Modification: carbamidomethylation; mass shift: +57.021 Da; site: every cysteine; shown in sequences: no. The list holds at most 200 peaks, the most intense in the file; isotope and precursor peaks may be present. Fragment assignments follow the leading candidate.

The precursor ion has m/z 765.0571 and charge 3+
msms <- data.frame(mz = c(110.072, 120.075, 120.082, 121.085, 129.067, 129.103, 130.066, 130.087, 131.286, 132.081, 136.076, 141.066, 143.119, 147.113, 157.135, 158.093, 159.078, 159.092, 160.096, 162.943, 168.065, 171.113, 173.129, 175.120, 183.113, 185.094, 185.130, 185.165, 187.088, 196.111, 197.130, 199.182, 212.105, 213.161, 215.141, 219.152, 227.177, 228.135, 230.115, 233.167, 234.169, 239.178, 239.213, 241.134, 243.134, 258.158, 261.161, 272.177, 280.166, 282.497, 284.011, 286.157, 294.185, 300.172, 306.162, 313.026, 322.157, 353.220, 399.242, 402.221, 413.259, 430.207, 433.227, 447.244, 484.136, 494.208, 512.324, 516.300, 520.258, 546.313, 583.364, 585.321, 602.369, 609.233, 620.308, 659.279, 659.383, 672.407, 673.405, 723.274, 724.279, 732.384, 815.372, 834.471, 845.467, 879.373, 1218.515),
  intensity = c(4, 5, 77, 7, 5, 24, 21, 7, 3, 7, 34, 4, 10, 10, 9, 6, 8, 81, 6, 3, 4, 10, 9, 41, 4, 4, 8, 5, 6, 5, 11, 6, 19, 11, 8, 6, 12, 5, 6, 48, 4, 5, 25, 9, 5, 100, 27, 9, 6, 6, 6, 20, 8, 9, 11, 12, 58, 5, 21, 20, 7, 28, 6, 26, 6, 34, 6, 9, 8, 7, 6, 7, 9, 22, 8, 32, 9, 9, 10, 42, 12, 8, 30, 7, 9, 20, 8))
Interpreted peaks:
175.120: y1
322.157: y2
494.208: y4
609.233: y5
723.274: y6
879.373: y8
261.161: b2
447.244: b3
546.313: b4
732.384: b5
845.467: b6
158.093: y1-NH3
258.158: y2-CH4SO
430.207: y4-CH4SO
659.279: y6-CH4SO
815.372: y8-CH4SO
1218.515: y12-H2O
233.167: a2
129.067: internal-AG
141.066: internal-GT-H2O
143.119: internal-VA-CO
159.078: internal-GT
171.113: internal-VA
185.165: internal-LV-CO
199.182: internal-LL-CO
212.105: internal-TQ-H2O
213.161: internal-LV
227.177: internal-LL
228.135: internal-VAG
230.115: internal-TQ
272.177: internal-WL-CO
286.157: internal-WV
300.172: internal-WL
399.242: internal-VWL
413.259: internal-WLL
433.227: internal-FWV
512.324: internal-VWLL
585.321: internal-WVWL
120.082: F immonium
159.092: W immonium
121.085: F immonium+i
160.096: W immonium+i
234.169: a2+i
724.279: y6+i
Putative IDs: {"LFWVWLLVAGTQGVNDGDM(ox)R": "very strong"}
Mods: oxidation on M19
Chemical formula: C105H157N27O29S
Precursor error: +5.8 ppm
Bonds covered: 11 of 19
Species: Homo sapiens

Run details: Source organism: Homo sapiens. Proteins were subjected to digestion with trypsin. Which fragmentation method? HCD.